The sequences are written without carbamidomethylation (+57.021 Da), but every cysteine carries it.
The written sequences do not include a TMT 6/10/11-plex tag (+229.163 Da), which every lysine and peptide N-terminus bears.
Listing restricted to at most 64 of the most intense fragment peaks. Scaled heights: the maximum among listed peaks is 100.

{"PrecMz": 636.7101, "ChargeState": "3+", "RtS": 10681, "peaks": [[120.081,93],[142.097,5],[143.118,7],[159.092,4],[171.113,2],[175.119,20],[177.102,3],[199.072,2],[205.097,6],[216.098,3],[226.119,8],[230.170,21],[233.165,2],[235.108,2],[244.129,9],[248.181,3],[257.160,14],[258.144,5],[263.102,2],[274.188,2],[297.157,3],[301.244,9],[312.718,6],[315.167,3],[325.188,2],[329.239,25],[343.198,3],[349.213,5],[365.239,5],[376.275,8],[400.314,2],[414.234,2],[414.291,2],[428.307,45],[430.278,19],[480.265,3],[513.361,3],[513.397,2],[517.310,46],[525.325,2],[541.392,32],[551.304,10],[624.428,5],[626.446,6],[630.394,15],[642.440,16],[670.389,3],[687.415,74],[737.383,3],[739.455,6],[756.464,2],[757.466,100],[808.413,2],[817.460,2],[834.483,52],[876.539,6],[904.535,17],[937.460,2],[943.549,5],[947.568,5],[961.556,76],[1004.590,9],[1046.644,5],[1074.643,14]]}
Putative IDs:
1. VVITDFGLFGISGVVR: almost certain
Formula: C87[13C]4H147N20[15N]O23
Calculated mass: 1907.1083 Da
Mass error: +0.1 ppm
Intensity explained: 90%
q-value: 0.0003
Organism: Homo sapiens
Observed mass: 1907.108 Da
Order not shown by the fragments: G13-V14
Interpreted peaks: 175.119: y1, 274.188: y2, 430.278: y4, 517.310: y5, 630.394: y6, 687.415: y7, 834.483: y8, 947.568: y9, 1004.590: y10, 329.239: b1, 428.307: b2, 541.392: b3, 642.440: b4, 757.466: b5, 904.535: b6, 961.556: b7, 1074.643: b8, 257.160: y2-NH3, 670.389: y7-NH3, 817.460: y8-NH3, 624.428: b4-H2O, 739.455: b5-H2O, 943.549: b7-H2O, 301.244: a1, 400.314: a2, 513.397: a3, 876.539: a6, 1046.644: a8, 143.118: int(GL-CO), 171.113: int(GL), 177.102: int(FG-CO), 205.097: int(FG), 226.119: int(SGV-H2O), 235.108: int(DF-CO), 244.129: int(SGV), 258.144: int(GIS), 263.102: int(DF), 315.167: int(GISG), 343.198: int(SGVV), 120.081: immonium F, 230.170: tag ion

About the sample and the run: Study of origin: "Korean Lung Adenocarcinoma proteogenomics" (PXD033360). The sample analysed here came from Homo sapiens. The protease used was trypsin. The instrument was Q Exactive, and the fragmentation method was HCD.